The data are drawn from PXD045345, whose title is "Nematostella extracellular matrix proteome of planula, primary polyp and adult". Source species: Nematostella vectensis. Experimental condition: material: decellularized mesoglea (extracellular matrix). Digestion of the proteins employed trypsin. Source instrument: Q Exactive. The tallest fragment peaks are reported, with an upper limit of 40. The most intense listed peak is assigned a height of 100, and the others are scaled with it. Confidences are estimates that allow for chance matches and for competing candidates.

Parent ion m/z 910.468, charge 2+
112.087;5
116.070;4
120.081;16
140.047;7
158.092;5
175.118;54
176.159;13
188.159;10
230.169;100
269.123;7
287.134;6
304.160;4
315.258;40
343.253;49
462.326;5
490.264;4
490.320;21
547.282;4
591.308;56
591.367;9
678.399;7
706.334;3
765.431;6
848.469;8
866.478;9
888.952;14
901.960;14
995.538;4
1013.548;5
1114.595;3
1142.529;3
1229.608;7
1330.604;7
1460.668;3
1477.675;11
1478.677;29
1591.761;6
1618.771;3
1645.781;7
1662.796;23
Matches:
  [+229.1629]-IFTSSTFTDTSVER (0.99)
PTMs: a TMT 6/10/11-plex tag on the N-terminus
Calculated mass: 1818.9202 Da
Share of listed intensity explained: 74%
Backbone bonds with an ion: 12 of 13
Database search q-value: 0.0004
Measured neutral mass: 1818.921 Da
Residues whose order the peaks leave open: S11-V12
Peak identities:
  112.09 R-NH3 immonium
  120.08 F immonium
  158.09 y1-NH3
  175.12 y1
  230.17 cleaved tag
  287.13 y2-NH3
  304.16 y2
  315.26 a1
  343.25 b1
  462.33 a2
  490.26 y4
  490.32 b2
  591.31 y5
  591.37 b3
  678.40 b4
  706.33 y6
  765.43 b5
  848.47 b6-H2O
  866.48 b6
  995.54 b7-H2O
  1013.55 b7
  1114.60 b8
  1142.53 y10
  1330.60 y12
  1477.68 y13